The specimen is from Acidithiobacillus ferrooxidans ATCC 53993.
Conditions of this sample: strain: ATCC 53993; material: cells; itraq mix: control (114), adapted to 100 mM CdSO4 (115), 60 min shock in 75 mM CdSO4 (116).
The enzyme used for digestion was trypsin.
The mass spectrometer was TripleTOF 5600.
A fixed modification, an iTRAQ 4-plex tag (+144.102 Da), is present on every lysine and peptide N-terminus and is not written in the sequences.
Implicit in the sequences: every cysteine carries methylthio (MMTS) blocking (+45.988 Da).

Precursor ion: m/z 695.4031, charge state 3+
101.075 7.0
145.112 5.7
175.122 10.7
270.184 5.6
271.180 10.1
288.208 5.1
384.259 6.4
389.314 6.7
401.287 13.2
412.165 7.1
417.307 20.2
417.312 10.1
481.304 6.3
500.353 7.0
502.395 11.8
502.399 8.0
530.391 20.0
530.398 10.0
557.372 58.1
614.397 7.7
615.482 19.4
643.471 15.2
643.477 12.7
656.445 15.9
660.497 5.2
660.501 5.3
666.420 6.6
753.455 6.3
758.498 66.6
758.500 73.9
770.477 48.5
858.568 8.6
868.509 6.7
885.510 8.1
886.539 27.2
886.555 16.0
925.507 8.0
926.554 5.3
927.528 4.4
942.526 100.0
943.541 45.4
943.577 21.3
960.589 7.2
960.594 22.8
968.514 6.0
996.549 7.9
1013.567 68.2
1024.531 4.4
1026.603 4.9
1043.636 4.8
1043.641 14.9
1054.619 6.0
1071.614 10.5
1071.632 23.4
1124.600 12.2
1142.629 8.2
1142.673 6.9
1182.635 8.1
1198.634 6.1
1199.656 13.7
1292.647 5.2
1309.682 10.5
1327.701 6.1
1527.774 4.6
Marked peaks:
* 175.122 = y1 +R
* 288.208 = y2 +L
* 401.287 = y3 +L
* 500.353 = y4 +V
* 557.372 = y5 +G
* 656.445 = y6 +V
* 770.477 = y7 +N
* 885.510 = y8 +D
* 942.526 = y9 +G
* 1013.567 = y10 +A
* 1198.634 = y12 +GQ
* 417.307 = b1 +K
* 530.391 = b2 +I
* 643.477 = b3 +L
* 758.500 = b4 +D
* 886.555 = b5 +Q
* 943.577 = b6 +G
* 1071.632 = b7 +Q
* 1142.673 = b8 +A
* 271.180 = y2-NH3
* 384.259 = y3-NH3
* 753.455 = y7-NH3
* 925.507 = y9-NH3
* 996.549 = y10-NH3
* 1124.600 = y11-NH3
* 1309.682 = y13-NH3
* 926.554 = b6-NH3
* 1054.619 = b7-NH3
* 389.314 = a1
* 502.395 = a2
* 615.482 = a3
* 1043.641 = a7
Best candidate: KILDQGQAGDNVGVLLR - 99%
Formula: C85[13C]6H158N26[15N]2O27
Calculated mass: 2083.1993 Da
Share of listed intensity explained: 64%
Cleavages seen: 16 of 16
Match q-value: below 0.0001
Neutral mass: 2083.187 Da
Residues whose order the peaks leave open: none